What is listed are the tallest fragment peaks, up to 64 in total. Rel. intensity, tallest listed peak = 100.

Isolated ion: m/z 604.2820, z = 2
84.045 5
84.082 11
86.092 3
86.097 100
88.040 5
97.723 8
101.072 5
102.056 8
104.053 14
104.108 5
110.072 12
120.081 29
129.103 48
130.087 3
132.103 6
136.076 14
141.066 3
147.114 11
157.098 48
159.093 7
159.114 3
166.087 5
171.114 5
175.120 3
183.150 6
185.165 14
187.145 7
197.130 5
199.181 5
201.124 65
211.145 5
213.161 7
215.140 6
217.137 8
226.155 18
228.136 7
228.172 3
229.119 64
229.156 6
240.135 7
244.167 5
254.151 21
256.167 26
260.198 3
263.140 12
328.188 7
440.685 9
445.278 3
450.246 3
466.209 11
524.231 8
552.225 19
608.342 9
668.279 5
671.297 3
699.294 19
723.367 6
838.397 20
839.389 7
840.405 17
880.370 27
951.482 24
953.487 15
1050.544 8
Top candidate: DLVPDMAHFY, highly likely
Mods: none; Elemental formula: C56H78N12O16S; Error: +9.5 ppm; Matched intensity: 49%; Bond coverage: 5 of 9; Source protein: Succinate dehydrogenase [ubiquinone] iron-sulfur subunit, mitochondrial (NEMVEDRAFT_v1g181975, A7RU24); Species: Nematostella vectensis; Termini: one end was not made by the enzyme; Order not fixed by the main ion series: D1-L2, P4-D5, H8-Y10
Annotated peaks:
* 466.209 = y_3
* 668.279 = y_5
* 880.370 = y_7
* 440.685 = y_7^2
* 229.119 = b_2
* 328.188 = b_3
* 671.297 = b_6
* 88.040 = a_1
* 201.124 = a_2
* 185.165 = internal LV-28
* 197.130 = internal VP
* 213.161 = internal LV
* 552.225 = internal PDMAH
* 699.294 = internal PDMAHF
* 86.097 = immonium L/I
* 104.053 = immonium M
* 110.072 = immonium H
* 120.081 = immonium F
* 136.076 = immonium Y

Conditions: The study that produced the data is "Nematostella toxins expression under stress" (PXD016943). The sample derives from Nematostella vectensis. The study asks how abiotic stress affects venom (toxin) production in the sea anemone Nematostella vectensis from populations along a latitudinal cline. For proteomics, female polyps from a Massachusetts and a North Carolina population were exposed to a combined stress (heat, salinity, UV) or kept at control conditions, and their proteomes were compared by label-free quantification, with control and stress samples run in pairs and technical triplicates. Conditions of this sample: material: whole polyps (3 females pooled); strain: North Carolina population; treatment: control (20 °C, normal conditions). Protease for the digest: trypsin. Fragmentation: HCD; instrument: Q Exactive.